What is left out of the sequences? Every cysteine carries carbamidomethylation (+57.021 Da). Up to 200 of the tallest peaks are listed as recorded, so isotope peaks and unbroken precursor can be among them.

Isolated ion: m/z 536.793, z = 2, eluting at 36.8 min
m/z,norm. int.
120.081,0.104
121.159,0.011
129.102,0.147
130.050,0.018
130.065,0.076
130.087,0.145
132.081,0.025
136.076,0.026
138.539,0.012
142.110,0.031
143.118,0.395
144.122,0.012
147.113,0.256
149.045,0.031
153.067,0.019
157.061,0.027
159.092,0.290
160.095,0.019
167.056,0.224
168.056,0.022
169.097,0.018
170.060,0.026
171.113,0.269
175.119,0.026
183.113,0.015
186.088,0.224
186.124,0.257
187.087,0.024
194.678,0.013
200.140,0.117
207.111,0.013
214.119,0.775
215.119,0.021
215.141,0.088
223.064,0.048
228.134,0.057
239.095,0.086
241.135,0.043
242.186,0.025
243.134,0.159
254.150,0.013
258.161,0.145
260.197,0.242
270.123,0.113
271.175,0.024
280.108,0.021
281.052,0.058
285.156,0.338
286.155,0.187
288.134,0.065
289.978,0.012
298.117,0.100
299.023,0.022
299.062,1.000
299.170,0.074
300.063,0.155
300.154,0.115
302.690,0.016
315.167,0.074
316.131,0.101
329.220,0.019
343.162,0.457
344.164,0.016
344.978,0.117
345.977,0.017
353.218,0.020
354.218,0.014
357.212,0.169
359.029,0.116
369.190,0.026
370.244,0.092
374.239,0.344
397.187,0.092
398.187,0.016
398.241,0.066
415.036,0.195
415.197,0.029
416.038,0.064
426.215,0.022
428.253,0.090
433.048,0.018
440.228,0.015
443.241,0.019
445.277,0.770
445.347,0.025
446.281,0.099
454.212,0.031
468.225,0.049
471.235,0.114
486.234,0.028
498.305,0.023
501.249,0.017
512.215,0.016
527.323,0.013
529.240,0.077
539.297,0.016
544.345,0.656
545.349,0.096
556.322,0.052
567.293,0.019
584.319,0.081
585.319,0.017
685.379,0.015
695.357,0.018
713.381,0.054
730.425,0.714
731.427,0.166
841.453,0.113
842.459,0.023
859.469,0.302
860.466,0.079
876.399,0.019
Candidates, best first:
#1 (carb)-GLEWVANIK [90%]
PTMs: carbamylation on the N-terminus; Chemical formula: C49H77N13O14; Calculated mass: 1071.5713 Da; Matched intensity: 71%; From protein: Immunoglobulin heavy variable 3-7 (IGHV3-7, P01780); Position in protein: 63-71; Species: Homo sapiens; Neutral mass: 1071.571 Da; Order taken from the database: G1-L2
Fragment matches: 129.102 is y1-H2O, 130.087 is y1-NH3, 143.118 is int(VA-CO), 144.122 is int(VA-CO) isotope, 147.113 is y1, 159.092 is imm(W), 160.095 is imm(W) isotope, 171.113 is int(VA), 186.088 is int(AN), 186.124 is a2, 200.140 is int(NI-CO), 214.119 is b2, 215.141 is int(LE-CO), 228.134 is int(NI), 242.186 is y2-H2O, 243.134 is int(LE), 258.161 is int(WV-CO), 260.197 is y2, 285.156 is int(VAN), 286.155 is int(WV), 288.134 is int(EW-CO), 298.117 is int(EW-H2O), 299.170 is int(ANI), 315.167 is a3, 316.131 is int(EW), 343.162 is b3, 344.164 is b3 isotope, 357.212 is y3-NH3, 374.239 is y3, 397.187 is int(EWV-H2O), 398.187 is int(EWV-H2O) isotope, 398.241 is int(VANI), 415.197 is int(EWV), 428.253 is y4-NH3, 445.277 is y4, 446.281 is y4 isotope, 471.235 is int(WVAN), 486.234 is int(EWVA), 501.249 is a4, 527.323 is y5-NH3, 529.240 is b4, 544.345 is y5, 545.349 is y5 isotope, 730.425 is y6, 731.427 is y6 isotope, 841.453 is y7-H2O, 842.459 is y7-H2O isotope, 859.469 is y7, 860.466 is y7 isotope

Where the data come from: Source species: Homo sapiens. The digest was prepared with trypsin. The measurements used Q Exactive HF as the mass spectrometer and HCD for fragmentation.